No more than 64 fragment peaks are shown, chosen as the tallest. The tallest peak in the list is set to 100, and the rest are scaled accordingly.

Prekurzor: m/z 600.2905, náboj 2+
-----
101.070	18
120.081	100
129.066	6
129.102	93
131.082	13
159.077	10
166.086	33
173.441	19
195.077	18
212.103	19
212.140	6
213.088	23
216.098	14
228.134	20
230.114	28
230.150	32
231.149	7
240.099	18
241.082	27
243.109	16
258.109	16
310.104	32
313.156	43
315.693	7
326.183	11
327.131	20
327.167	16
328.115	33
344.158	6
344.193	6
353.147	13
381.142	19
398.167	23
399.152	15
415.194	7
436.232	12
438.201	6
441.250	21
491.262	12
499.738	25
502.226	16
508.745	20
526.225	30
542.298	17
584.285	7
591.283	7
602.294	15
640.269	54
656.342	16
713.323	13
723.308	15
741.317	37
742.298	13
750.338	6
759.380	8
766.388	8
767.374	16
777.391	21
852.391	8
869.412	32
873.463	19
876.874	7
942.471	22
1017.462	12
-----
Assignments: y1 +F at 166.086, y2 +F at 313.156, y3 +K at 441.250, y4 +T at 542.298, y5 +N at 656.342, y8 +SAQ at 942.471, b2 +QE at 258.109, y6-H2O at 766.388, y6-NH3 at 767.374, b2-H2O at 240.099, b2-NH3 at 241.082, b3-H2O at 327.131, b3-NH3 at 328.115, b4-H2O at 398.167, b4-NH3 at 399.152, b5-H2O at 526.225, b6-H2O at 640.269, b7-H2O at 741.317, b7-NH3 at 742.298, b8-H2O at 869.412, b9-NH3 at 1017.462, b9-H2O++ at 508.745, a1 at 101.070, a2 at 230.114, p-H2O++ at 591.283, internal SA-CO at 131.082, internal SA at 159.077, internal TK-H2O at 212.140, internal NT at 216.098, internal TK at 230.150, internal QN at 243.109, internal NTK-H2O at 326.183, internal QNT at 344.158, internal NTK at 344.193, internal AQNT at 415.194, internal NTKF at 491.262, immonium F at 120.081
ID: QESAQNTKFF (secure)
Mods: none | Formula: C53H78N14O18 | Error: +3.8 ppm | Explained intensity: 63% | Bond coverage: 6 of 9 | Organism: Homo sapiens | Order not fixed by the main ion series: Q1-E2, S3-Q5

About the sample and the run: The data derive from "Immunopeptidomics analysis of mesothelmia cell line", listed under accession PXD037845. Species: Homo sapiens. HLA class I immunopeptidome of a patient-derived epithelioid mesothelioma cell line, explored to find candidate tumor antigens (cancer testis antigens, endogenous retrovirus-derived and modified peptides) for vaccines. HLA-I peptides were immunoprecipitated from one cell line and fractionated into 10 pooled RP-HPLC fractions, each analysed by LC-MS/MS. Protease: none. The peptides were measured on Orbitrap Fusion.